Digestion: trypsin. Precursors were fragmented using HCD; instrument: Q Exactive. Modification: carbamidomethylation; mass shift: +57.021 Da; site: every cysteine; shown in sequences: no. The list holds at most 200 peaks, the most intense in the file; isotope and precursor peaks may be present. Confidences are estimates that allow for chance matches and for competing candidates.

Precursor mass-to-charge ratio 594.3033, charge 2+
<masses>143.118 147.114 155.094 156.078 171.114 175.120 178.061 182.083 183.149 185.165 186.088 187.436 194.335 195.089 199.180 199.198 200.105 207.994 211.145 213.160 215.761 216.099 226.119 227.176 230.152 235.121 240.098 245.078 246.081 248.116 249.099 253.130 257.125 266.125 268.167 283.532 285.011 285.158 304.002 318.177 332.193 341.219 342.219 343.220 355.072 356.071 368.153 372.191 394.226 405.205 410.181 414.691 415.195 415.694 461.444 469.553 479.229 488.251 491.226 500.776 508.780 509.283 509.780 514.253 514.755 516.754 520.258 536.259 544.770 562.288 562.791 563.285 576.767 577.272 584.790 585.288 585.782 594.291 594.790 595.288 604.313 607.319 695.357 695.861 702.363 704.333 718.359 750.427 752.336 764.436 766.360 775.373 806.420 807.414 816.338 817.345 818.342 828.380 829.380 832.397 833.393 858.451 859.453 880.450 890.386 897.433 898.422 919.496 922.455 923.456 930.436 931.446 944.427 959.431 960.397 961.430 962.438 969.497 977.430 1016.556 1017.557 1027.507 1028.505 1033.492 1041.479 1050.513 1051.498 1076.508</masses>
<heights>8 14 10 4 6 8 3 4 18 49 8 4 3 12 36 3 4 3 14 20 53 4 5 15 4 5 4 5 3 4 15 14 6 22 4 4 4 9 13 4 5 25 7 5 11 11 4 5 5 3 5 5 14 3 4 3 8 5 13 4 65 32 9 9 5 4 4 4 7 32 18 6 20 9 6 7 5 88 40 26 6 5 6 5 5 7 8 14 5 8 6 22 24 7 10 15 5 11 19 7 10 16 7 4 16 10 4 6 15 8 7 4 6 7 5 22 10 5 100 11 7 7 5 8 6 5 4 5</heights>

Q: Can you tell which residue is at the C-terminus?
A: Lysine (K).

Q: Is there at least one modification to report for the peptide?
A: Yes - oxidation on M7.

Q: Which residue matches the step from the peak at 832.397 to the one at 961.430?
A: Gap 129.033: glutamate (E), residue mass 129.043.

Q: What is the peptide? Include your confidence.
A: IIEQDTM(ox)PPK, probability 0.99

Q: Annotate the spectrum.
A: y1 (147.114); y3 (341.219); y4 (488.251); y6 (704.333); y7 (832.397); y8 (961.430); b2 (227.176); b8 (944.427); b9 (1041.479); y8-CH4SO (897.433); b7-H2O (829.380); a2 (199.180); parent-H2O²⁺ (585.288); parent-NH3²⁺ (585.782); y3 iso1 (342.219); y8 iso1 (962.438)

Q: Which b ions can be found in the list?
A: b2, b8 and b9.

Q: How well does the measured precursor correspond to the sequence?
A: Computed m/z 594.3025, giving +1.4 ppm error.